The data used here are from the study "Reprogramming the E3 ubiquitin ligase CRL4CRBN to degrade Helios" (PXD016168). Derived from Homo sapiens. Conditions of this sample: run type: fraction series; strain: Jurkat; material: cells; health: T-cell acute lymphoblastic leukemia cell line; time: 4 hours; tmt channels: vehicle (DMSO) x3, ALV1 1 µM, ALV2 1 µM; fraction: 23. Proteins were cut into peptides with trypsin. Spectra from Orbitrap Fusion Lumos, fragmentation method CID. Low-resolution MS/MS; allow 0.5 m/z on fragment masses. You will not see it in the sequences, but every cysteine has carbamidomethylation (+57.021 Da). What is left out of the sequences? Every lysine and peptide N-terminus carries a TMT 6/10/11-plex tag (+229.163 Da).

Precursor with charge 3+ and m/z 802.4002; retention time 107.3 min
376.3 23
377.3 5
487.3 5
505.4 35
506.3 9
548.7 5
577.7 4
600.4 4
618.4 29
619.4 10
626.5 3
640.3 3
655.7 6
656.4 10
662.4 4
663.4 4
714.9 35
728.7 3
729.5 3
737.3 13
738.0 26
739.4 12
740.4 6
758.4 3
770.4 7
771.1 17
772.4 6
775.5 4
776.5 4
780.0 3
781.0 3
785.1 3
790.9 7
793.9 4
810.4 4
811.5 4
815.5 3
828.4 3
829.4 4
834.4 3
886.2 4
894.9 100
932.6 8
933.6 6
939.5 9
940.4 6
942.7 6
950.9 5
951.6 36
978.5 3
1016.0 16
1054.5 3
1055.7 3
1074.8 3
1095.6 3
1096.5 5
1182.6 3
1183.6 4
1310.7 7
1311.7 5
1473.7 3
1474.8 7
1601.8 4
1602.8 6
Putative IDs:
1. SCYVAEDQQYQWLEK (prob. 99%)
PTMs: only the fixed ones
Mass error: +0.5 ppm
Intensity explained: 53%
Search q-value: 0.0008
From protein: Proteasome assembly chaperone 1 (PSMG1, O95456)
Protein's organism: Homo sapiens
Neutral mass: 2404.179 Da
Specificity: one end was not made by the enzyme
Order not shown by the fragments: S1-Y3
Peaks accounted for: y1 (376.3) | y2 (505.4) | y3 (618.4) | y5 (932.6) | y6 (1095.6) | b3 (640.3) | b4 (739.4) | b5 (810.4) | b6 (939.5) | b7 (1054.5) | b8 (1182.6) | b9 (1310.7) | b10 (1473.7) | b10²⁺ (737.3) | b11 (1601.8) | b12²⁺ (894.9) | y2-H2O (487.3) | y3-H2O (600.4) | y1 iso1 (377.3) | y2 iso1 (506.3) | y3 iso1 (619.4) | b4 iso1 (740.4) | y5 iso1 (933.6) | b6 iso1 (940.4) | b9 iso1 (1311.7)